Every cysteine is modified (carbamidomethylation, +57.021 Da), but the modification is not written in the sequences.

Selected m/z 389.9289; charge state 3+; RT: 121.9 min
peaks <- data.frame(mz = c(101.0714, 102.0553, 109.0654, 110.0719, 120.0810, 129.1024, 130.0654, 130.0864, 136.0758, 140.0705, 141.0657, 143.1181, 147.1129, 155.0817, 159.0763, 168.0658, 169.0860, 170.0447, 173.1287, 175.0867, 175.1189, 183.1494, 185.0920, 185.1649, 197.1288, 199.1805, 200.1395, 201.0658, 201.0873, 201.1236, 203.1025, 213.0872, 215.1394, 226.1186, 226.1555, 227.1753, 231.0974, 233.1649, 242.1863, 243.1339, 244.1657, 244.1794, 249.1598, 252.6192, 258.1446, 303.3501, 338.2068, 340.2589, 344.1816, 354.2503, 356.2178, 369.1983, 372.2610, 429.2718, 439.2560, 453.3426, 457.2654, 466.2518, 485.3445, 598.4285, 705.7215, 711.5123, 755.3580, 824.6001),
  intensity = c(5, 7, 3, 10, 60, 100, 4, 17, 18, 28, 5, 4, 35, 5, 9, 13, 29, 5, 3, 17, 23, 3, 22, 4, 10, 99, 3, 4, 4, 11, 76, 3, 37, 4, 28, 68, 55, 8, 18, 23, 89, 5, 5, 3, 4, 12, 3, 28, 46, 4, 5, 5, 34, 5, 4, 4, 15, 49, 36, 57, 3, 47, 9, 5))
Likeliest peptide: TELIILIKPK
How sure: confident, 99%
Mods: none; Molecular formula: C56H102N12O14; Cleavages seen: 8 of 9; Order not fixed by the main ion series: T1-E2
Ions assigned:
102.06  imm. E
129.10  y1-H2O
130.09  y1-NH3
147.11  y1
203.10  a2
213.09  b2-H2O
226.16  y2-H2O
231.10  b2
244.17  y2
338.21  internal-ELI-H2O
340.26  internal-LII
344.18  b3
354.25  y3-H2O
356.22  internal-ELI
372.26  y3
429.27  a4
439.26  b4-H2O
453.34  internal-LIIL
457.27  b4
485.34  y4
598.43  y5
711.51  y6
824.60  y7

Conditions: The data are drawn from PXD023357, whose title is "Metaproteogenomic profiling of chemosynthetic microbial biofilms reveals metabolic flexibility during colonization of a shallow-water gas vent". The sample: organism: microbial mat metagenome (Epsilon- and Gammaproteobacteria); material: filamentous microbial biofilm; setting: shallow-water marine gas vent, about 3 m depth; extract: total protein, Laemmli buffer and urea, in-gel trypsin digest; method: label-free nanoLC-MS/MS, C18, Q Exactive HF, data-dependent acquisition. Peptides were produced with trypsin as the protease.